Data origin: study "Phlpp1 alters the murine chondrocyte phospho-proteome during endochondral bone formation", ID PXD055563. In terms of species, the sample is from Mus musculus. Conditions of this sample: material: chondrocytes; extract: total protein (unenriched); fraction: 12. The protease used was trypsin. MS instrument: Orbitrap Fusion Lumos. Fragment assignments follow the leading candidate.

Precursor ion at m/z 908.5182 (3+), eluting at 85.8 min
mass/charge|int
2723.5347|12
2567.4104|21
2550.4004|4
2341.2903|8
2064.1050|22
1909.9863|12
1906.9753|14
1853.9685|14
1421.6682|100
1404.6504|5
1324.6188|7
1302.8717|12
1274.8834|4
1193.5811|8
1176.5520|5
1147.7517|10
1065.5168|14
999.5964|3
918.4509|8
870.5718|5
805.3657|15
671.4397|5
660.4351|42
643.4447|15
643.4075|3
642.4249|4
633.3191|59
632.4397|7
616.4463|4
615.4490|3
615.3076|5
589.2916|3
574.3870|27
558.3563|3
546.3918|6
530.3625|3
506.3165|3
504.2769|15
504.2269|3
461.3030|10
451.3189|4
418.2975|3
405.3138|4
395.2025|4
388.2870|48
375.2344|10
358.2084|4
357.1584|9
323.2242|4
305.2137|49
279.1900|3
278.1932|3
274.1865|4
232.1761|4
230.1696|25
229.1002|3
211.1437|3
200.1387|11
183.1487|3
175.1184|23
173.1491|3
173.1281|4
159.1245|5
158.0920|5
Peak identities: 175.1184 y1 +R, 274.1865 y2 +V, 375.2344 y3 +T, 504.2769 y4 +E, 633.3191 y5 +E, 805.3657 y7 +GD, 918.4509 y8 +L, 1065.5168 y9 +F, 1193.5811 y10 +Q, 1324.6188 y11 +M, 1421.6682 y12 +P, 1853.9685 y13 +K[TMTpro], 2064.1050 y15 +PI, 660.4351 b3 +NLK[TMTpro], 870.5718 b5 +PI, 1302.8717 b6 +K[TMTpro], 158.0920 y1-NH3, 358.2084 y3-NH3, 615.3076 y5-H2O, 1176.5520 y10-NH3, 1404.6504 y12-NH3, 642.4249 b3-H2O, 643.4075 b3-NH3, 200.1387 a2, 632.4397 a3, 1274.8834 a6, 2723.5347 precursor, 183.1487 internal PI-CO, 211.1437 internal PI, 229.1002 internal PM, 357.1584 internal PMQ, 504.2269 internal PMQF, 530.3625 internal K[TMTpro]P, 546.3918 internal LK[TMTpro], 643.4447 internal LK[TMTpro]P, 999.5964 internal PIK[TMTpro]PMQ, 305.2137 whole tag
Ranked matches:
#1 NLK[TMTpro]PIK[TMTpro]PMQFLGDEETVR | 99%
Monoisotopic mass: 2722.5337 Da | Cleavages seen: 13 of 17 | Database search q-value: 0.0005 | Source protein: Phosphoglycerate mutase 1 (Pgam1, Q9DBJ1) | Position in protein: 223-240 | Organism: Mus musculus